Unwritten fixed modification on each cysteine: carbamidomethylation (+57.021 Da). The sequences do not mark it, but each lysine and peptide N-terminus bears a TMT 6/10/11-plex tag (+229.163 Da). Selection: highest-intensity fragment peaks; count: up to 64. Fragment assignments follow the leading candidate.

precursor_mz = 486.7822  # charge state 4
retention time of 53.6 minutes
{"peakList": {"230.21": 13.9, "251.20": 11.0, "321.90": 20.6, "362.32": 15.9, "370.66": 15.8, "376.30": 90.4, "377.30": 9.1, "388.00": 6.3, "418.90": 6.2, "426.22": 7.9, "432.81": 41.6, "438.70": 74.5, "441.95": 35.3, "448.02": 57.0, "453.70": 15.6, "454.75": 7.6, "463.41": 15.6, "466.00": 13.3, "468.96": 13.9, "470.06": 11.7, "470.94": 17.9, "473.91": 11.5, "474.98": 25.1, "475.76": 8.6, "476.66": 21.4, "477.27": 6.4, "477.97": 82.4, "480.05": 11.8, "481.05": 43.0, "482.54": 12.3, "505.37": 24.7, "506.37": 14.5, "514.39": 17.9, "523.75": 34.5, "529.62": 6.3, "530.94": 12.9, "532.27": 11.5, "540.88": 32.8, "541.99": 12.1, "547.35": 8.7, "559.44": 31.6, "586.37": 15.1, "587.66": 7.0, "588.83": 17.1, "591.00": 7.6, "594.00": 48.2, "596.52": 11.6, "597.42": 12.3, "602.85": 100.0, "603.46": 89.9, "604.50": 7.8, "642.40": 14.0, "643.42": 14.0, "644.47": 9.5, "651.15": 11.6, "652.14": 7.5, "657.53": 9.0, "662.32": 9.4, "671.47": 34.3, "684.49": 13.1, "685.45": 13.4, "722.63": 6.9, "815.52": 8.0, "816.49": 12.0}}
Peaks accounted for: 251.20: b2²⁺ | 376.30: y1 | 377.30: y1 M+1 | 432.81: b5²⁺ | 448.02: b10³⁺ | 482.54: p-H2O⁴⁺ | 523.75: b12³⁺ | 530.94: b7²⁺ | 540.88: y8²⁺ | 559.44: b8²⁺ | 586.37: y3-NH3 | 594.00: b9-H2O²⁺ | 597.42: y9²⁺ | 602.85: b9²⁺ | 603.46: y3 | 604.50: y3 M+1 | 671.47: b10²⁺
Interpretation: RDSYLPVGSHNLK (high, 99%)
PTMs: only the fixed ones; Calculated mass: 1943.0994 Da; Backbone bonds with an ion: 8 of 12; Protein match: DNA polymerase epsilon catalytic subunit A (POLE, Q07864); Position in protein: 413-425; Neutral mass: 1943.100 Da; Residues whose order the peaks leave open: R1-D2, S3-Y4, P6-V7, N11-L12

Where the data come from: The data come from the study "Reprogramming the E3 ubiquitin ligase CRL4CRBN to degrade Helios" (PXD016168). Source organism: Homo sapiens. Recorded for this sample: run type: fraction series; strain: Jurkat; material: cells; health: T-cell acute lymphoblastic leukemia cell line; time: 4 hours; tmt channels: vehicle (DMSO) x3, ALV1 1 µM, ALV2 1 µM; fraction: 14. Proteins were proteolysed with trypsin. MS/MS on Orbitrap Fusion Lumos, fragmentation by CID. Low-resolution MS/MS; allow 0.5 m/z on fragment masses.